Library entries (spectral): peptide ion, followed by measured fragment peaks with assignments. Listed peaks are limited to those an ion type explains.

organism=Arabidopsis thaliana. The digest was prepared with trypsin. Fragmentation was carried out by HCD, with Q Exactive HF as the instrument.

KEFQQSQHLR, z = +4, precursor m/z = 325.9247
101.072	121	Q immonium
110.072	303	H immonium
112.087	32	R-NH3 immonium
120.081	999	F immonium
175.119	380	y1
213.136	132	y3^2
240.134	176	b2-H2O
251.150	31	HL internal
258.145	39	b2
268.652	45	y4-NH3^2
288.203	280	y2
320.680	45	y5^2
376.196	44	b9^3
387.199	32	b3-H2O
536.296	32	y4-NH3
Match confidence: almost certain